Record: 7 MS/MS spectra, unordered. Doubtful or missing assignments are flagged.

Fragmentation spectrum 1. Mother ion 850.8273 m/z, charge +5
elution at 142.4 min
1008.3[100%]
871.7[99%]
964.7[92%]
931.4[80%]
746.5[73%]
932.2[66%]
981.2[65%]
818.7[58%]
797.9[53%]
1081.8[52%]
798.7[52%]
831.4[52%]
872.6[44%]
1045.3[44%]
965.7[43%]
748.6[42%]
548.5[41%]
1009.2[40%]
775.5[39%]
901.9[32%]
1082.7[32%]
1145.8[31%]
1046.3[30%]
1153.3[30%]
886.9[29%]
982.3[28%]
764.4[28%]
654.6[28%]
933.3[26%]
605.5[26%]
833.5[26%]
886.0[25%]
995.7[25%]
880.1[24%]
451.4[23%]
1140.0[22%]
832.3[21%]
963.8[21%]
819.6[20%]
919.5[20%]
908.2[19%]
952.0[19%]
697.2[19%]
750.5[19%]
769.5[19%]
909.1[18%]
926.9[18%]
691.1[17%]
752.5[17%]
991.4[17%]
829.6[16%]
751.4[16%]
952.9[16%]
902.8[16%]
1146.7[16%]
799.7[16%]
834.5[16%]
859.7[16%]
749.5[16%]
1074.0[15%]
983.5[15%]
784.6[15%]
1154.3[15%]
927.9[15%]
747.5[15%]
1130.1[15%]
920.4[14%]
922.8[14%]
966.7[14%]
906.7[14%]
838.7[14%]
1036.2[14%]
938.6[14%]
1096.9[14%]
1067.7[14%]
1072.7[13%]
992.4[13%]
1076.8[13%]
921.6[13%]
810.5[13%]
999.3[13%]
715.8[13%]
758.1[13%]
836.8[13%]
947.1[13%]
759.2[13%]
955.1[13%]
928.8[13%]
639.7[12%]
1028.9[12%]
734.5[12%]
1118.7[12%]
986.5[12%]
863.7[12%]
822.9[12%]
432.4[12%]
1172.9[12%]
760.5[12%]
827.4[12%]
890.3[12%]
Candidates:
- VTC[Carbamidomethyl]VVVDISK[TMTpro]DDPEVQFSWFVDDVEVHTAQTQPR	90%
Modifications: carbamidomethylation on C3 and a TMTpro tag on K10; Monoisotopic mass: 4249.0962 Da; Explained intensity: 25%; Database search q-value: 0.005; Stretches of unproven order: V1-D12, P13-E14, W19-F20, D22-V26, H27-R34
Matched peaks:
y13 2+ 748.6
y14 2+ 797.9
b12 2+ 818.7
b14 2+ 931.4
y8 938.6
y16 2+ 964.7
b15 2+ 981.2
y17 2+ 1008.3
b16 2+ 1045.3
y18 2+ 1081.8
b17 2+ 1118.7
y19 2+ 1145.8

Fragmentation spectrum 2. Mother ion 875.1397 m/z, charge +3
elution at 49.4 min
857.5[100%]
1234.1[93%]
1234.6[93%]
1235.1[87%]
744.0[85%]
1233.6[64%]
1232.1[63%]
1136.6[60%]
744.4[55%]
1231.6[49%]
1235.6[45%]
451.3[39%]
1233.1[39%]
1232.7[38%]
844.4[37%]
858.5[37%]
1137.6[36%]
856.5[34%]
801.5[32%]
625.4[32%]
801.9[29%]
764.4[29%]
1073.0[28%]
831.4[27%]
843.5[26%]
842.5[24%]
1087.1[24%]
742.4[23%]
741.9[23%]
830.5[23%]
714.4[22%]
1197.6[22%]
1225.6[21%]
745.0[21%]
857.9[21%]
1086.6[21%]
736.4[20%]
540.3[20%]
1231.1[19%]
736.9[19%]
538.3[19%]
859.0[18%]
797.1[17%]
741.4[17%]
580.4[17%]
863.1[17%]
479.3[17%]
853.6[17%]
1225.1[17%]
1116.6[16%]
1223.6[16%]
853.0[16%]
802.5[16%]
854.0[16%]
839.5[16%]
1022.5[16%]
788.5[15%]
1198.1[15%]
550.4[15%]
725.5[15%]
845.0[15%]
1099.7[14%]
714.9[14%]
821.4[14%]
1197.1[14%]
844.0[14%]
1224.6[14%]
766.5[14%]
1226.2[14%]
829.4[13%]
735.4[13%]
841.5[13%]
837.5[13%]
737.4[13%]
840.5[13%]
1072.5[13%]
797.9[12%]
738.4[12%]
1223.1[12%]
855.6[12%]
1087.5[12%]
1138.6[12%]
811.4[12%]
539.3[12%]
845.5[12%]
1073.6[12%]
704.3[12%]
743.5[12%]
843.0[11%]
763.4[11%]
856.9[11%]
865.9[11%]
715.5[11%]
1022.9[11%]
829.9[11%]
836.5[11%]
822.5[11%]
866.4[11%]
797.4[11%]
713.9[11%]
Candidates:
- [TMTpro]-SSPSTGSLDSGNESK[TMTpro]EK[TMTpro] isolated at M+1	70%
- [TMTpro]-SSPSTGSLDSGN[Deamidated]ESK[TMTpro]EK[TMTpro]	5%
- something unlisted	25%
A deamidated peptide is hard to tell from a heavier isotope of the unmodified one.
Matched peaks under the best match:
y1 451.3
b2 479.3
y2 580.4
y8 2+ 744.0
b5 764.4
y9 2+ 801.5
b6 821.4
y10 2+ 857.9
y15 2+ 1072.5
b16 2+ 1086.6
y4 1099.7
b9 1136.6
b9 iso1 1137.6
b10 1223.6
b10 iso1 1224.6

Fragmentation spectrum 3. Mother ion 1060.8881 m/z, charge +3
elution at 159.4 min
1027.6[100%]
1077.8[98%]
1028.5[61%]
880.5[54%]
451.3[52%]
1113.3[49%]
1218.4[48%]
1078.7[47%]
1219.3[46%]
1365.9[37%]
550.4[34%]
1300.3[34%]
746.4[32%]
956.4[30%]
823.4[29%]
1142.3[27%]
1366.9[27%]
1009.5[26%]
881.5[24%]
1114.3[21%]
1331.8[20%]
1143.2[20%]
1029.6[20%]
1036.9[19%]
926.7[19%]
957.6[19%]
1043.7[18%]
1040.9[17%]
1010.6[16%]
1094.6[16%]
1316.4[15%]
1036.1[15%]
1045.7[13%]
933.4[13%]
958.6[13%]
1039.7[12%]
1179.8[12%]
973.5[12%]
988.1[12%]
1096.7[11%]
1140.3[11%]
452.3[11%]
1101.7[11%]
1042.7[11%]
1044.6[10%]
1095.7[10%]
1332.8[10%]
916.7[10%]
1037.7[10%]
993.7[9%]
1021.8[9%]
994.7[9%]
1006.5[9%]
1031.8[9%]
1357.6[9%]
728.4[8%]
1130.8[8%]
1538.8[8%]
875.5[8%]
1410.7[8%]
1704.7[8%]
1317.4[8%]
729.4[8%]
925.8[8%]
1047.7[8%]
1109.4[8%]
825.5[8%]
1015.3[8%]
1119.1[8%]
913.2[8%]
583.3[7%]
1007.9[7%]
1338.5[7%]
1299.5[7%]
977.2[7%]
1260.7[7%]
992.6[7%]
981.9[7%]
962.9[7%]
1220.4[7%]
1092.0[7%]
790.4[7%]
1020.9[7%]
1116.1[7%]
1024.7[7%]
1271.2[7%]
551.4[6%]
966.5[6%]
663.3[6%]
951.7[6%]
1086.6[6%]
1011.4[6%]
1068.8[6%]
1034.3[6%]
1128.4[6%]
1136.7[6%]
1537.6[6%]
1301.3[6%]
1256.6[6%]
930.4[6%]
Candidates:
- TTPPSVYPLAPGSAAQTNSM[Oxidation]VTLGC[Carbamidomethyl]LVK[TMTpro]	75%
- TTPPSVYPLAP[Oxidation]GSAAQTNSMVTLGC[Carbamidomethyl]LVK[TMTpro]	15%
Positional isomers that this scan does not fully resolve.
Matched peaks under the best match:
y1 451.3
y1 iso1 452.3
y2 550.4
y2 iso1 551.4
b6 583.3
y3 663.3
b7-H2O 728.4
b7 746.4
y4 823.4
b8-H2O 825.5
y5 880.5
y5 iso1 881.5
b9 956.4
b9 iso1 957.6
y6 993.7
b10-H2O 1009.5
b10-H2O iso1 1010.6
b10 1027.6
b10 iso1 1028.5
y18 2+ 1077.8
y7 1094.6
y7 iso1 1095.7
y19 2+ 1113.3
b23-H2O 2+ 1142.3
b24 2+ 1179.8
y21 2+ 1218.4
b26 2+ 1316.4
b27 2+ 1365.9
b15 1410.7
b16 1538.8

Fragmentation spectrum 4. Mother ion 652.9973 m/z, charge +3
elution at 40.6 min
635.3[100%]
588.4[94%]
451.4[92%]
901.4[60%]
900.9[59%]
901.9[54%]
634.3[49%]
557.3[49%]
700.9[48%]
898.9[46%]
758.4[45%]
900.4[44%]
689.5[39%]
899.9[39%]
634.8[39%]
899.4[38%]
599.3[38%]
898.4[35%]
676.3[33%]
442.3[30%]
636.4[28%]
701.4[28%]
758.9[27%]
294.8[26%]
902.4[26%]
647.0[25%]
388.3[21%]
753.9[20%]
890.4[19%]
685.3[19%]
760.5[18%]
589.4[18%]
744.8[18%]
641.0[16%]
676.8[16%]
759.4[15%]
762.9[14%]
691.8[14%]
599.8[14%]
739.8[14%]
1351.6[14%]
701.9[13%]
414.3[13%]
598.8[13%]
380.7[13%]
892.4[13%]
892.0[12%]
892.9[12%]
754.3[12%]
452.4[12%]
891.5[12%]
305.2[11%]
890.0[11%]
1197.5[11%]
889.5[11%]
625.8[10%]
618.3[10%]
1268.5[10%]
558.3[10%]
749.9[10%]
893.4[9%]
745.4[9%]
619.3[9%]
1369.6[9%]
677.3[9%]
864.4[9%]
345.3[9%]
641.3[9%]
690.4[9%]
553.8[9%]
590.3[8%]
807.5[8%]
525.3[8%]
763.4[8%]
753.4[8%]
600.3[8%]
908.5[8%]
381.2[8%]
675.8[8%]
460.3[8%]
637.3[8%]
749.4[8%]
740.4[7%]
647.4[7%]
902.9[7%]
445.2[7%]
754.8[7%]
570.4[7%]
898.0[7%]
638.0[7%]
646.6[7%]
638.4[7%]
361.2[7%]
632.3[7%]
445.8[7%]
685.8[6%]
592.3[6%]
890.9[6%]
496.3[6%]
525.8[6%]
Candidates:
- [TMTpro]-HN[Deamidated]SYTC[Carbamidomethyl]EATHK[TMTpro]	98%
Modifications: a TMTpro tag on the N-terminus, deamidation on N2, carbamidomethylation on C6 and a TMTpro tag on K11; Monoisotopic mass: 1955.9657 Da; Explained intensity: 43%; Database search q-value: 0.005; Stretches of unproven order: S3-Y4
Matched peaks:
y2 2+ 294.8
y4 2+ 380.7
a1 414.3
b1 442.3
y5 2+ 445.2
y1 451.4
y1 iso1 452.4
y6 2+ 525.3
b2 557.3
b2 iso1 558.3
y2-H2O 570.4
y2 588.4
y2 iso1 589.4
b7 2+ 599.3
b8-H2O 2+ 625.8
b8 2+ 634.8
p-H2O 3+ 647.0
b9-H2O 2+ 676.3
b9 2+ 685.3
y3 689.5
y3 iso1 690.4
y9 2+ 700.9
b10-H2O 2+ 744.8
y10-H2O 2+ 749.4
b10 2+ 753.9
y10 2+ 758.4
y4 760.5
b4 807.5
y5 889.5
b5-H2O 890.4
b5 908.5
b7 1197.5
b8 1268.5
b9-H2O 1351.6
b9 1369.6

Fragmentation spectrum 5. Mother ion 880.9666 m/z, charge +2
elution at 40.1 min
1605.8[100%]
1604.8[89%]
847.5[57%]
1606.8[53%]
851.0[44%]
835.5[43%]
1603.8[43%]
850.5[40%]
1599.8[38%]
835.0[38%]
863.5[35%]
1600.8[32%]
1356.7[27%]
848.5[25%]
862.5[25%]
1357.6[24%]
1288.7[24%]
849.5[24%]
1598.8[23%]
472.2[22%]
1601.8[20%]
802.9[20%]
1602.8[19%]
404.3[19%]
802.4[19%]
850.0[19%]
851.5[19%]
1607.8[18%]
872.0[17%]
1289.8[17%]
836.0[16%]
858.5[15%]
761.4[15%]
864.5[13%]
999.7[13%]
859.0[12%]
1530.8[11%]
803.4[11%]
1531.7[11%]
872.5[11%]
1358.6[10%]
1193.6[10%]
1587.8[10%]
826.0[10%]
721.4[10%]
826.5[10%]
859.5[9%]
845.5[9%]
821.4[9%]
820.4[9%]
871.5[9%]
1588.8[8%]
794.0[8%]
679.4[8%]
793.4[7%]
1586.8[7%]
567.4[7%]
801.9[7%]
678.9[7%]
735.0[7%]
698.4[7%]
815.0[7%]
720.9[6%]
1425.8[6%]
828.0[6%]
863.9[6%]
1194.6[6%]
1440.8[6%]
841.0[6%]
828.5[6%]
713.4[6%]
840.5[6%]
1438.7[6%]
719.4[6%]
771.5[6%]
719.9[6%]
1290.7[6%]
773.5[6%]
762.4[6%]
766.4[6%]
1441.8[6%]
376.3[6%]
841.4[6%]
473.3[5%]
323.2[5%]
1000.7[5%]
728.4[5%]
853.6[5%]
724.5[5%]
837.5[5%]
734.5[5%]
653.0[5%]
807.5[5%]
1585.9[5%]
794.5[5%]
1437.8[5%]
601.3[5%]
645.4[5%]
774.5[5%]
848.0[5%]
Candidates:
- [TMTpro]-VYK[TMTpro]C[Carbamidomethyl]EHC[Carbamidomethyl]R isolated at M+1	90%
Modifications: a TMTpro tag on the N-terminus, a TMTpro tag on K3, carbamidomethylation on C4 and carbamidomethylation on C7; Monoisotopic mass: 1758.9155 Da; Explained intensity: 16%; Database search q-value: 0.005; Protein match: DNA-binding protein Ikaros (IKZF1, Q13422); Stretches of unproven order: none
Matched peaks:
a1 376.3
b1 404.3
y3 472.2
y3 iso1 473.3
b2 567.4
y4 601.3
y7 2+ 678.9
y5 761.4
y5 iso1 762.4
p-H2O 2+ 871.5
b3 999.7
b3 iso1 1000.7
y6 1193.6
y6 iso1 1194.6
b5 1288.7
b5 iso1 1289.8
y7 1356.7
y7 iso1 1357.6
b6 1425.8
b7 1585.9

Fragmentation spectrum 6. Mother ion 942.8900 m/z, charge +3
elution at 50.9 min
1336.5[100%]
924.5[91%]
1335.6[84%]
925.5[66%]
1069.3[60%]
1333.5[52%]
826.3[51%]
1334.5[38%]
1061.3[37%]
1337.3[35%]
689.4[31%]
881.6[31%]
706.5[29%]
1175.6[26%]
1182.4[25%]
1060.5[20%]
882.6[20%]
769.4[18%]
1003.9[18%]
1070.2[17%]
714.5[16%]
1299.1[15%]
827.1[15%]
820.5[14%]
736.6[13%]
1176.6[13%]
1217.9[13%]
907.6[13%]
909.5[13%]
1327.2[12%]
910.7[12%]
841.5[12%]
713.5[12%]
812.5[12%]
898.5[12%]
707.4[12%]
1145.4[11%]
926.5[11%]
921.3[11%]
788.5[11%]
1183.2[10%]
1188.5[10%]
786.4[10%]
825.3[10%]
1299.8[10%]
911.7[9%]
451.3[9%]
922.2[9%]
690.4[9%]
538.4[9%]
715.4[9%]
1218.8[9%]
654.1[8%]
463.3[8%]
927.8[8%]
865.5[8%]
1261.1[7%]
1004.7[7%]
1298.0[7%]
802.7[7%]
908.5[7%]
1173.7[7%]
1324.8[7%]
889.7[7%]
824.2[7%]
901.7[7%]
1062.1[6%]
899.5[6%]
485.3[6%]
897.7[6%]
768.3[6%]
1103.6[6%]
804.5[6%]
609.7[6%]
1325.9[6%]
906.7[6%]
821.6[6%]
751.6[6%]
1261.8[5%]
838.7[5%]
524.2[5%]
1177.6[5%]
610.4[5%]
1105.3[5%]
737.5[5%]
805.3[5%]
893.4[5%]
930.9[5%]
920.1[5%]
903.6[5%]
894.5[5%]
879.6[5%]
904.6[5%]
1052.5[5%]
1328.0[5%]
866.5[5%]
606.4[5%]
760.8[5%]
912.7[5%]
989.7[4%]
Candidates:
- [TMTpro]-SAPEPK[TMTpro]K[TMTpro]PEENPASK[TMTpro] isolated at M+1	99%
Modifications: a TMTpro tag on the N-terminus, a TMTpro tag on K6, a TMTpro tag on K7 and a TMTpro tag on K15; Monoisotopic mass: 2824.6441 Da; Explained intensity: 26%; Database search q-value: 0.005; Protein match: Eukaryotic translation initiation factor 4B (EIF4B, P23588); Stretches of unproven order: P3-E4, P8-E10, P12-A13
Matched peaks:
y1 451.3
b2 463.3
y2 538.4
b4 689.4
b4 iso1 690.4
y4 706.5
y4 iso1 707.4
y11 3+ 713.5
b5 786.4
y9 2+ 804.5
y14 3+ 812.5
y5 820.5
y5 iso1 821.6
b7 2+ 826.3
b10 2+ 1003.9
y11 2+ 1069.3
y8 1175.6
y8 iso1 1176.6
y13 2+ 1182.4
b14 2+ 1188.5
y14 2+ 1217.9

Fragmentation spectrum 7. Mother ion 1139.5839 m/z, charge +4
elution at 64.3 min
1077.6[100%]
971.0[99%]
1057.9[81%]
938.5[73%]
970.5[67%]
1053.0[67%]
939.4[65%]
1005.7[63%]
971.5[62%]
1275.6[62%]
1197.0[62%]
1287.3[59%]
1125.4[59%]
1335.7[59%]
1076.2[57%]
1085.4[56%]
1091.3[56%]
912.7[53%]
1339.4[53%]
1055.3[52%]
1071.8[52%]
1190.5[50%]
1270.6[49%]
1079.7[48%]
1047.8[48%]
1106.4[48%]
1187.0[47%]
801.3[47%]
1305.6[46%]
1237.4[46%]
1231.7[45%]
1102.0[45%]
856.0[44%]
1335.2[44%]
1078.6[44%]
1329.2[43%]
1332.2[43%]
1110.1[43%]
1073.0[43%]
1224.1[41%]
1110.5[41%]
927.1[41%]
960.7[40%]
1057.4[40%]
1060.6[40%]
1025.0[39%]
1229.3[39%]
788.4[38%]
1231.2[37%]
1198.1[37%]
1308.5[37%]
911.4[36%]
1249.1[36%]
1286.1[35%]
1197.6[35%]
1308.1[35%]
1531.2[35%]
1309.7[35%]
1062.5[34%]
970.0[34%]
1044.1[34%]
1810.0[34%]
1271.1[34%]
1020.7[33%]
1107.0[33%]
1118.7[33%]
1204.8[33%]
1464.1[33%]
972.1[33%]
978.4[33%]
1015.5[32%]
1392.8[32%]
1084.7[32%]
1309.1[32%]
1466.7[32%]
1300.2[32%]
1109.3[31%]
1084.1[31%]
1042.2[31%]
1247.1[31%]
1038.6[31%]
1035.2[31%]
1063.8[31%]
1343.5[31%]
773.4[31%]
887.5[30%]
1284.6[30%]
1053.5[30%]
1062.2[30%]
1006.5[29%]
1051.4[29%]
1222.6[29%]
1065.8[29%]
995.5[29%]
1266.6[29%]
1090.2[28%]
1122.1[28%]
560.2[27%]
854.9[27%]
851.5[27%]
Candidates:
- [TMTpro]-VTC[Carbamidomethyl]VVVDISK[TMTpro]DDPEVQFSWFVDDVEVHTAQTQPR isolated at M+1	40%
- something unlisted	60%
Matched peaks:
y7 801.3
y8 938.5
b7 1077.6
b7 iso1 1078.6
y26 3+ 1122.1
b8 1190.5
b17 2+ 1270.6
y22 2+ 1308.5

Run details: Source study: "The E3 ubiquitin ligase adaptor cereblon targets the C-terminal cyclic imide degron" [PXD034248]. Origin (species): Homo sapiens. The study asks whether C-terminal cyclic imides, formed by cyclization of glutamine or asparagine, act as degrons recognized by the thalidomide-binding domain of cereblon (CRBN). Proteomics covered immunoprecipitated proteins (TMT-labelled), a recombinant protein analysed by full scan, and ubiquitylation site identification. Cleavage enzyme: trypsin. The experiment used CID for fragmentation. Fragments were measured at unit resolution, so match them within 0.5 m/z.